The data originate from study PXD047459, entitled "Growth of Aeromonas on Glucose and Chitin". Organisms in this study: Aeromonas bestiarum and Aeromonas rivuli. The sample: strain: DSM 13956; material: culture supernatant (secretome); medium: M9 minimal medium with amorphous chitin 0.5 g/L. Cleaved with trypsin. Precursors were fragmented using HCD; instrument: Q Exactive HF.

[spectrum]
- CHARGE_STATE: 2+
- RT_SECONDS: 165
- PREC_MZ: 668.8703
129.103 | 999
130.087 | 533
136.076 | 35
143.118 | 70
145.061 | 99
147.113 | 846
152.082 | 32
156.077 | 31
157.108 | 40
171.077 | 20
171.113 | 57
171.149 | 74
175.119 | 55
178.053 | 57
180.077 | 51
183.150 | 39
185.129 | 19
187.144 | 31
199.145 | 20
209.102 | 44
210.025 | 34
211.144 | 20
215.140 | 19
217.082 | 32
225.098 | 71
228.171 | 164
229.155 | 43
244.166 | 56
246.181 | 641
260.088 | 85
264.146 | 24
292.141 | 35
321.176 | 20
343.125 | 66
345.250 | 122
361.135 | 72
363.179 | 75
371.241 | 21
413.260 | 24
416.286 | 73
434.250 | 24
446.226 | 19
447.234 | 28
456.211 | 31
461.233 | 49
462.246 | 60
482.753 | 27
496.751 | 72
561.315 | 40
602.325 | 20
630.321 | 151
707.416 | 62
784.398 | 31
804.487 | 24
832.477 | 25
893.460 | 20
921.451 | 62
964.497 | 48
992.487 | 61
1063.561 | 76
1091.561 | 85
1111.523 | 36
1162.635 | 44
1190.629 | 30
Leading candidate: SGDTIRPGHAVVK, near certain
Mods: none
Chemical formula: C57H97N19O18
Monoisotopic mass: 1335.7259 Da
Bond coverage: 9 of 12
Matched peaks: y1-H2O 129.103, y1 147.113, y2 246.181, y1-NH3 130.087, y2-H2O 228.171, b6 630.321, y3 345.250, b2 145.061, b3 260.088, b11 1091.561, a11 1063.561, int(PGHA) 363.179, int(VV-CO) 171.149, y4 416.286, b10²⁺ 496.751, b4 361.135, int(AV-CO) 143.118, b4-H2O 343.125, b9 921.451, y7 707.416, b10 992.487, int(PGHAV) 462.246, int(AV) 171.113, b9²⁺ 461.233, a10 964.497, int(HA) 209.102, a12 1162.635, y2-NH3 229.155, int(PGHAVV) 561.315, int(PGH) 292.141, int(DT) 217.082, b5-H2O 456.211, b8 784.398, int(TI-CO) 187.144, b12 1190.629, int(TIR) 371.241, a9 893.460, a6 602.325, int(VV) 199.145, int(TI) 215.140